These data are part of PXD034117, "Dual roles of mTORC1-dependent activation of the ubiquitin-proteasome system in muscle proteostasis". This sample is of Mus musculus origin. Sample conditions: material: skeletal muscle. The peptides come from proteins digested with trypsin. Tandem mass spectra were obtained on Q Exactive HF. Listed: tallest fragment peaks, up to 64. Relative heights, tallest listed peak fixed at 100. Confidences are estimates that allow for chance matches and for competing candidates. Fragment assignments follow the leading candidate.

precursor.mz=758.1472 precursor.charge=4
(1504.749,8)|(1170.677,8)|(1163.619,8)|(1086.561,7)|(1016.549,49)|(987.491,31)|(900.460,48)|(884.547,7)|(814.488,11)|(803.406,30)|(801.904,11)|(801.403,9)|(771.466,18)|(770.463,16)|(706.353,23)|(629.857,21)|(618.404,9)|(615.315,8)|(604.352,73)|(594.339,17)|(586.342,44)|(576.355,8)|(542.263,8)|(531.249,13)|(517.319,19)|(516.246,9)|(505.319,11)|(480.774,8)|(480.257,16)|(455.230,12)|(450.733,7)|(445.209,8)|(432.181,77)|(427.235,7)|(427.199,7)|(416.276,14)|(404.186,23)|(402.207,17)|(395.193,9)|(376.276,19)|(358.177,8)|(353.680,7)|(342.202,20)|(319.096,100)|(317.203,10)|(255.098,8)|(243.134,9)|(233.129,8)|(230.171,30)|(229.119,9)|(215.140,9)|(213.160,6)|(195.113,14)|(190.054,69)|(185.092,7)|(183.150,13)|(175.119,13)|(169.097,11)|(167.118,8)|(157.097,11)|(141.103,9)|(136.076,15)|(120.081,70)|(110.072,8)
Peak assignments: 175.119 y1; 480.257 y4; 706.353 y6; 353.680 y6++; 803.406 y7; 402.207 y7++; 900.460 y8; 450.733 y8++; 987.491 y9; 1086.561 y10; 1504.749 y14; 801.403 y15++; 317.203 b1; 416.276 b2; 517.319 b3; 604.352 b4; 814.488 b6; 1016.549 b8; 1163.619 b9; 586.342 b4-H2O; 576.355 a4; 141.103 PA-CO internal; 157.097 SP-CO internal; 167.118 PP-CO internal; 169.097 PA internal; 185.092 SP internal; 195.113 PP internal; 358.177 PPY internal; 395.193 PPEA internal; 445.209 PPYS internal; 455.230 PPPY internal; 516.246 PPYSA internal; 542.263 PPPYS internal; 615.315 PPYSAV internal; 120.081 imm F; 136.076 imm Y; 230.171 tag ion; 801.904 y15++ 13C
Peptide call: (tmt)-SVTSPISDFPAPPPYSAVSPPPEAFSR
Assignment confidence: very high
Modifications: a TMT 6/10/11-plex tag on the N-terminus | Chemical formula: C137[13C]4H210N31[15N]O42 | Calculated monoisotopic mass: 3028.5385 Da | Error: +7.0 ppm | Intensity explained: 57% | Cleavages seen: 16 of 26 | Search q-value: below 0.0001 | Protein match: Synaptopodin-2 (Synpo2, Q91YE8) | Protein's organism: Mus musculus